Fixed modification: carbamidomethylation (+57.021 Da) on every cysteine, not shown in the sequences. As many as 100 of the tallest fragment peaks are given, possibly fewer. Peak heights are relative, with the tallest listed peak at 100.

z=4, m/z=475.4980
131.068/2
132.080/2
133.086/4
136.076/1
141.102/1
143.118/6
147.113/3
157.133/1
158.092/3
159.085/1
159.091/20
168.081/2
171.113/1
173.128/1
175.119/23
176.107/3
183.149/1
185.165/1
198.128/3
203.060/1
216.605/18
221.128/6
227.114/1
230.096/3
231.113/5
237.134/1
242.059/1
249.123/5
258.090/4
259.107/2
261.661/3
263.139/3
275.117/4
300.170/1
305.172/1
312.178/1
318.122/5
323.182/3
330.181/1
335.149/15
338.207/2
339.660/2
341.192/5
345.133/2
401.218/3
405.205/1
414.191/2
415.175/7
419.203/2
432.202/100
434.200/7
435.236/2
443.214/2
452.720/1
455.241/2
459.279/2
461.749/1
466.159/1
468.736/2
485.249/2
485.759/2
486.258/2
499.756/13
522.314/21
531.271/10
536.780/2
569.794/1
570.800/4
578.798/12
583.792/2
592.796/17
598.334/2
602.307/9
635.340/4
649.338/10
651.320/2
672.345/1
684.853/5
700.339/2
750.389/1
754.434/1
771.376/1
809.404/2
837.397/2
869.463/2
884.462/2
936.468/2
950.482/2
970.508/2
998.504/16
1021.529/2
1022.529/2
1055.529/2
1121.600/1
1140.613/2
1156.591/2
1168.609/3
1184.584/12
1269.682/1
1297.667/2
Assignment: FTVHIRDEWLAVPCR
Estimated confidence: near certain, 99%
Modifications: only the fixed ones
Elemental formula: C86H131N25O22S
Matched intensity: 68%
Bond coverage: 12 of 14
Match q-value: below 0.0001
Protein's organism: Dicentrarchus labrax
Precursor neutral mass: 1897.963 Da
Order not shown by the fragments: F1-T2, V3-H4
Marked peaks: [(175.119, "y1"), (335.149, "y2"), (168.081, "y2(2+)"), (432.202, "y3"), (216.605, "y3(2+)"), (531.271, "y4"), (602.307, "y5"), (651.320, "y10(2+)"), (249.123, "b2"), (485.249, "b4"), (598.334, "b5"), (754.434, "b6"), (869.463, "b7"), (435.236, "b7(2+)"), (998.504, "b8"), (499.756, "b8(2+)"), (1184.584, "b9"), (592.796, "b9(2+)"), (1297.667, "b10"), (649.338, "b10(2+)"), (684.853, "b11(2+)"), (158.092, "y1-17"), (318.122, "y2-17"), (414.191, "y3-18"), (415.175, "y3-17"), (231.113, "b2-18"), (330.181, "b3-18"), (583.792, "b9-18(2+)"), (221.128, "a2"), (970.508, "a8"), (1156.591, "a9"), (143.118, "internal AV-28"), (171.113, "internal AV"), (230.096, "internal PC-28"), (237.134, "internal VH"), (258.090, "internal PC"), (300.170, "internal WL"), (159.091, "immonium W")]

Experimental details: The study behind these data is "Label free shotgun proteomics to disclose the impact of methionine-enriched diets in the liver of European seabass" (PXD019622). The sample was taken from Dicentrarchus labrax. Experimental condition: material: liver; time: 85 days of feeding. The sample was digested using trypsin. Instrument: Q Exactive.